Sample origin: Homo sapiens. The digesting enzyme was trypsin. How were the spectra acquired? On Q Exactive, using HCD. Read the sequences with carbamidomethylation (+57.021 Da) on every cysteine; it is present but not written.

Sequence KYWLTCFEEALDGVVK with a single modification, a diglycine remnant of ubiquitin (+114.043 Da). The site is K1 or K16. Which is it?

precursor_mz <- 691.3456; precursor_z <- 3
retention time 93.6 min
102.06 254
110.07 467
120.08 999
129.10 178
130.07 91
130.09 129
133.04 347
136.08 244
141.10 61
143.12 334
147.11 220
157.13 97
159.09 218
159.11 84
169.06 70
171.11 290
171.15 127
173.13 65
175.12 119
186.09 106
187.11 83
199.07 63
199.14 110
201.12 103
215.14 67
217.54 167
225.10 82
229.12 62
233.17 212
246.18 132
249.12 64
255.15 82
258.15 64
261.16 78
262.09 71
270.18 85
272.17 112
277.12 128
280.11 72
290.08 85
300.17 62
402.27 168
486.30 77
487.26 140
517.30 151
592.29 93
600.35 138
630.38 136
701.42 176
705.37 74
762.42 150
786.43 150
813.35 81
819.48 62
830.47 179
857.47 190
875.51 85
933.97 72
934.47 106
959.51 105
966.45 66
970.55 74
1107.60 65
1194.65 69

Judged by y1 at 147.11, y7 at 701.42 and y8 at 830.47, the fit is to K1 and not to K16. Position of the modification: K1. Written out: K[+114.0429]YWLTCFEEALDGVVK.

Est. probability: 99%
Labelled peaks: 102.06 [immonium E]; 120.08 [immonium F]; 129.10 [y1-H2O]; 130.09 [y1-NH3]; 133.04 [immonium C(cam)]; 136.08 [immonium Y]; 147.11 [y1]; 159.09 [immonium W]; 173.13 [y3++]; 246.18 [y2]; 402.27 [y4]; 517.30 [y5]; 592.29 [b3]; 630.38 [y6]; 701.42 [y7]; 705.37 [b4]; 830.47 [y8]; 959.51 [y9]; 966.45 [b6]
Probable second peptide in the scan: ANEFHDVNCEVVAVSVDSHFSHLAWINTPR (5+, m/z 690.93): 175.12 [y1]; 186.09 [b2]; 272.17 [y2]; 487.26 [y4]; 600.35 [y5]; 786.43 [y6]; 813.35 [b7]; 857.47 [y7]; 970.55 [y8]; 1194.65 [y10]